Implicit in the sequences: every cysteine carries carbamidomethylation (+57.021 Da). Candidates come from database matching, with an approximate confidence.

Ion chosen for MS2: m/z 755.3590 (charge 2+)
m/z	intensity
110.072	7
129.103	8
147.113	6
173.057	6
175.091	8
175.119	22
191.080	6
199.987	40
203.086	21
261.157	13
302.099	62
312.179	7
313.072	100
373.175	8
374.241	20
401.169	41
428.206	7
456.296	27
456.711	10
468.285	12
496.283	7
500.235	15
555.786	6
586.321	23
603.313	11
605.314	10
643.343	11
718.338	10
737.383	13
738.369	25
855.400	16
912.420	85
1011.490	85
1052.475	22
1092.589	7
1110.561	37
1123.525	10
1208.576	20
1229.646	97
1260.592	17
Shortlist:
1. MAVGVDLNCTHHR: strong
Chemical formula: C61H100N22O19S2
Calculated mass: 1508.6977 Da
Precursor mass error: +3.8 ppm
Bonds covered: 5 of 12
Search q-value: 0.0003
Organism: Streptomyces rimosus
Neutral mass: 1508.703 Da
Annotation: y1 = 175.119 | y2 = 312.179 | y8 = 1052.475 | y10 = 1208.576 | b2 = 203.086 | a2 = 175.091 | immonium H = 110.072

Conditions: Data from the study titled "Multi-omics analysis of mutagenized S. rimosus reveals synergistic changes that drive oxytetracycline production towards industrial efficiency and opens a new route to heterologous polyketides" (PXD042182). Organism of origin: Streptomyces rimosus subsp. rimosus. Sample conditions: material: cells. Protease for the digest: trypsin. Note that the instrument was Q Exactive HF. Fragment peaks have been charge-reduced to 1+ wherever their charge could be determined.